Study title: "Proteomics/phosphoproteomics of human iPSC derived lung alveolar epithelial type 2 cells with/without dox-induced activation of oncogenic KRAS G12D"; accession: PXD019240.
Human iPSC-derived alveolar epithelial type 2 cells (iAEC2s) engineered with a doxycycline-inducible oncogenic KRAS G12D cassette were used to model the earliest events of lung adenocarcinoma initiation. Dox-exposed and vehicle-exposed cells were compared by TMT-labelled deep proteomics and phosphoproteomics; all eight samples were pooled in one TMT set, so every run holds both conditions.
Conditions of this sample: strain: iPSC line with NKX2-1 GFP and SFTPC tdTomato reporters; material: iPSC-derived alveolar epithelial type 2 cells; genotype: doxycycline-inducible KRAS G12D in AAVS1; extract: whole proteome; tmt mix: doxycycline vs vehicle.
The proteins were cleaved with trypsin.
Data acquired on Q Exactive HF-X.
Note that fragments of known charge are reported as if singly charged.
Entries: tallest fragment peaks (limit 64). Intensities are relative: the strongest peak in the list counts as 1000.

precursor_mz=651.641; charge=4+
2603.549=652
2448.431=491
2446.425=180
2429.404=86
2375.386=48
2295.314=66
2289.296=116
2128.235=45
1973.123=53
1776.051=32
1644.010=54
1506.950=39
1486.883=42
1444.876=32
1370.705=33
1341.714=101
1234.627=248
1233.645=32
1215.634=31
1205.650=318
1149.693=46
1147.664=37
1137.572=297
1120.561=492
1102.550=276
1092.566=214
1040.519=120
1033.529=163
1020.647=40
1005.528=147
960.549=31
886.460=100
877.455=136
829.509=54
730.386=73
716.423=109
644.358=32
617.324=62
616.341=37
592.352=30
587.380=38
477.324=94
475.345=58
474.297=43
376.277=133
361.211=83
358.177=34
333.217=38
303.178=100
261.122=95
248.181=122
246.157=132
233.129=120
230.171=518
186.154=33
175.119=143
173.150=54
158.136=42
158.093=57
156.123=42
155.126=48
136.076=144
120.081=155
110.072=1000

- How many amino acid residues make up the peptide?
  Residues: 14.

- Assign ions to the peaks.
  y1 +K(+229.16) 376.277 | y2 +T 477.324 | y3 +D 592.352 | y5 +AK(+229.16) 1020.647 | y6 +E 1149.693 | y7 +K(+229.16) 1506.950 | y8 +H 1644.010 | b1 +(+229.16)-M 361.211 | b2 +I 474.297 | b3 +L 587.380 | b4 +E 716.423 | b5 +I 829.509 | b6 +M 960.549 | a1 333.217 | precursor 2603.549 | imm H 110.072 | cleaved tag 230.171

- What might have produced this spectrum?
  (+229.16)-MILEIMHK(+229.16)EAK(+229.16)DTK(+229.16)
P(correct): 0.99
Competing matches: n/a

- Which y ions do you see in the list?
  y1, y2, y3, y5, y6, y7 and y8.

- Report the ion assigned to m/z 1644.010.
  The peak at m/z 1644.010 belongs to y8, i.e. the last 8 residues (HKEAKDTK), charge 1+.

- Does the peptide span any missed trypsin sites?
  Missed sites: 2, after K8 and K11.